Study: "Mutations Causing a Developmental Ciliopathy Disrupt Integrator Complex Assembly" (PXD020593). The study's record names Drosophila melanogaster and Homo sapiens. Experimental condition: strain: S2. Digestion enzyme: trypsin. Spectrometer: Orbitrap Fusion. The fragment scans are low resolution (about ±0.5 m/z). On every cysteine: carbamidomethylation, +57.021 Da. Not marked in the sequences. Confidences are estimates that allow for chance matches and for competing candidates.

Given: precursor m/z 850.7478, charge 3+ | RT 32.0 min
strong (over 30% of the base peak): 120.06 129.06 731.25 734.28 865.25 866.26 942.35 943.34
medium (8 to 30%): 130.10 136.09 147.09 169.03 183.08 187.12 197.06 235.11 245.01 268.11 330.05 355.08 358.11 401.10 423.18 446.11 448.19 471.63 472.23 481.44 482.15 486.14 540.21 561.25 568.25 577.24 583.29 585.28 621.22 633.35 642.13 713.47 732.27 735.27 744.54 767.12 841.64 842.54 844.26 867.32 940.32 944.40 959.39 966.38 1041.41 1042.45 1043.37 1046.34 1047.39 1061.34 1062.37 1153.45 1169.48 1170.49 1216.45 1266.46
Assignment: VYCESQPM[+15.9949]LPLGLSDIPGEAMVK - 99%
Elemental formula: C111H180N26O36S3; Monoisotopic mass: 2549.2216 Da; Backbone bonds with an ion: 11 of 22; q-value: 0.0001; Precursor neutral mass: 2549.222 Da; Stretches of unproven order: V1-C3, E4-Q6, P7-L11, G12-L13, P17-G18, A20-M21
What each peak is: [(129.06, "y1-H2O"), (136.09, "imm. Y"), (147.09, "y1"), (235.11, "a2"), (245.01, "b2-H2O"), (423.18, "b3"), (448.19, "y4"), (577.24, "y5"), (621.22, "b5-H2O"), (731.25, "y7"), (732.27, "y7 M+1"), (767.12, "b6"), (844.26, "y8"), (942.35, "y9-NH3"), (959.39, "y9"), (1046.34, "y10"), (1047.39, "y10 M+1"), (1153.45, "b21++"), (1216.45, "y12")]